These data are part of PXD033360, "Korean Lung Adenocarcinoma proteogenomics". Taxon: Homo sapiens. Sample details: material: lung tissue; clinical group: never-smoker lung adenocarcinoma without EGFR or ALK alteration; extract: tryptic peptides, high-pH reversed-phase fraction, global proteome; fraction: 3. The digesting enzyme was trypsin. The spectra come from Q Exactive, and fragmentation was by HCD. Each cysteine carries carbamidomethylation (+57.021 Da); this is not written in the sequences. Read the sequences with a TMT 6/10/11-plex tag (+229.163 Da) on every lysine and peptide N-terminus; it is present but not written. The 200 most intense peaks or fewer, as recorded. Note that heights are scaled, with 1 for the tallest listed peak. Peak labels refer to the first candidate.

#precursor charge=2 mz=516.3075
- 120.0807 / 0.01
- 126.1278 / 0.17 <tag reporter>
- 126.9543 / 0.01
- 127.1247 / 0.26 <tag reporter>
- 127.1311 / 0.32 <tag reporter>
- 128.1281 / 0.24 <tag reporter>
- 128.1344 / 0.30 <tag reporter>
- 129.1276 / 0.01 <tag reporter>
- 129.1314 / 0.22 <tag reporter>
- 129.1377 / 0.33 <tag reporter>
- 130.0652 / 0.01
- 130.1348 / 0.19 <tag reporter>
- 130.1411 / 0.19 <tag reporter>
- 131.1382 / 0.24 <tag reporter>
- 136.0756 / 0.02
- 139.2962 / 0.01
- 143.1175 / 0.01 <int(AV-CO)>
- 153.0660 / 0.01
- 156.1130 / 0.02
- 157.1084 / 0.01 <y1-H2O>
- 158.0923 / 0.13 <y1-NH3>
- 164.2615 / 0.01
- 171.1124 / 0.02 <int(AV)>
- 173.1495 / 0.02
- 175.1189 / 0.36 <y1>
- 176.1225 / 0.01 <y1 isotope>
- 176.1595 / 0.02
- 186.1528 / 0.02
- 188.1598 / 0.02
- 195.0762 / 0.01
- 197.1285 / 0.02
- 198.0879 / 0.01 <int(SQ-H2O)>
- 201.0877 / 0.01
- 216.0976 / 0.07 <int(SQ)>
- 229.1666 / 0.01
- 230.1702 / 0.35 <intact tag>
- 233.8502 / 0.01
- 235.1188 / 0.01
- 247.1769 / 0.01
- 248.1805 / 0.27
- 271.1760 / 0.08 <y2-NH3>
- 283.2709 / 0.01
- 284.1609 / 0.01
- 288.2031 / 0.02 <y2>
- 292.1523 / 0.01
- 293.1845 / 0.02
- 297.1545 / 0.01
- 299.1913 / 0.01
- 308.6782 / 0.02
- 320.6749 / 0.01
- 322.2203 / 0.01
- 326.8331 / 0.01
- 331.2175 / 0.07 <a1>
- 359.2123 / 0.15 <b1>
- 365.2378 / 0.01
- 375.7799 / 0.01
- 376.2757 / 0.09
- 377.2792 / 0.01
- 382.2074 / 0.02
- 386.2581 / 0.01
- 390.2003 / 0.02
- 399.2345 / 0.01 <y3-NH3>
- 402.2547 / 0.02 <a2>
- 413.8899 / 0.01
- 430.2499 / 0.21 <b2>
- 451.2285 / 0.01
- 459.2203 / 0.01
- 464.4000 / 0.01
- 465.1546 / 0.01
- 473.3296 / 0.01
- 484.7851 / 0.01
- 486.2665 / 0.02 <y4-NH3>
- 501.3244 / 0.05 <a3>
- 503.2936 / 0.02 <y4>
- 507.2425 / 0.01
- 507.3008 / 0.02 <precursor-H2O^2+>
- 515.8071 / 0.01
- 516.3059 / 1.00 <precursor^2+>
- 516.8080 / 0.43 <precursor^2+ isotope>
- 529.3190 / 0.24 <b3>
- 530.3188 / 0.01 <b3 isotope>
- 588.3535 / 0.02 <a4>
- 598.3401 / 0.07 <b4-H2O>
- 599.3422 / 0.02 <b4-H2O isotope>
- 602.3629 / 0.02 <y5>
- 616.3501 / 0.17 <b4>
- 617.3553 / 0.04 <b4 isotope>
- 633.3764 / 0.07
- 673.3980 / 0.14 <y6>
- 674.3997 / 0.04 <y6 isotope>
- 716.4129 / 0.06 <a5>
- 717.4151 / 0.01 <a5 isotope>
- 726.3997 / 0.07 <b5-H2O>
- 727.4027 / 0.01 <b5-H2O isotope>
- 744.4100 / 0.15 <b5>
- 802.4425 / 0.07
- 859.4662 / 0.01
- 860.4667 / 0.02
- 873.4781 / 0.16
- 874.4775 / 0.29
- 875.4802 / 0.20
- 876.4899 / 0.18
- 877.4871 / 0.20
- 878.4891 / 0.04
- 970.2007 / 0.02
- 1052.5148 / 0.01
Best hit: EAVSQLR [99%]
Modified residues: only the fixed ones
Elemental formula: C41[13C]4H79N12[15N]O14
Mass error: +3.0 ppm
Matched intensity: 75%
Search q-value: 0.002
Source protein: Zinc finger protein 24 (ZNF24, P17028)
Residues: 68-74
Organism: Homo sapiens
Observed mass: 1030.600 Da